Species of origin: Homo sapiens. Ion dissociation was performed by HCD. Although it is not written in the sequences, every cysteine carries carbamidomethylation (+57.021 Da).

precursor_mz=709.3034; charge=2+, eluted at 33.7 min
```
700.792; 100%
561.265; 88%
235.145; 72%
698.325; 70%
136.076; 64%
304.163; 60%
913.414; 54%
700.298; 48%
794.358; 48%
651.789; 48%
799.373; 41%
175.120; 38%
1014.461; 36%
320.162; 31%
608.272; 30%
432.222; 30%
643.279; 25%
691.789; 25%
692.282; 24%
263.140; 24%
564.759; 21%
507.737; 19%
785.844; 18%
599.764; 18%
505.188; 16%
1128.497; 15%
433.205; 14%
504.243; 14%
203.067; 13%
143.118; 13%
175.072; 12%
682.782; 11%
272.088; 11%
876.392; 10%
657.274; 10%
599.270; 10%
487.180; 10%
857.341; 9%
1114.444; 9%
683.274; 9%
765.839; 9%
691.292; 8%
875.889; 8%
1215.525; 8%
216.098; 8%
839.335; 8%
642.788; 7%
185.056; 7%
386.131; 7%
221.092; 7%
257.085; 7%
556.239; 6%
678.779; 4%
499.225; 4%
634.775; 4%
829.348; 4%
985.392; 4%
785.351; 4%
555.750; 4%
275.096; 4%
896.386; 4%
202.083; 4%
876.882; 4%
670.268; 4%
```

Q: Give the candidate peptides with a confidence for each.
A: DSSNTNTHGAEER
Assignment confidence: near certain, 99%

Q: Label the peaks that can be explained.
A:
| m/z | ion |
|---|---|
| 175.12 | y_1 |
| 304.16 | y_2 |
| 433.21 | y_3 |
| 504.24 | y_4 |
| 561.27 | y_5 |
| 698.33 | y_6 |
| 799.37 | y_7 |
| 913.41 | y_8 |
| 1014.46 | y_9 |
| 507.74 | y_9^2 |
| 1128.50 | y_10 |
| 564.76 | y_10^2 |
| 608.27 | y_11^2 |
| 651.79 | y_12^2 |
| 203.07 | b_2 |
| 505.19 | b_5 |
| 857.34 | b_8 |
| 985.39 | b_10 |
| 1114.44 | b_11 |
| 896.39 | y_8-NH3 |
| 499.23 | y_9-NH3^2 |
| 555.75 | y_10-H2O^2 |
| 556.24 | y_10-NH3^2 |
| 599.27 | y_11-H2O^2 |
| 599.76 | y_11-NH3^2 |
| 642.79 | y_12-H2O^2 |
| 643.28 | y_12-NH3^2 |
| 185.06 | b_2-H2O |
| 272.09 | b_3-H2O |
| 386.13 | b_4-H2O |
| 487.18 | b_5-H2O |
| 839.34 | b_8-H2O |
| 175.07 | a_2 |
| 829.35 | a_8 |
| 700.30 | precursor-H2O^2 |
| 700.79 | precursor-NH3^2 |
| 202.08 | internal SN |
| 216.10 | internal NT |

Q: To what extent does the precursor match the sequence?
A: theoretical_mz=709.3006; error=+4.0 ppm.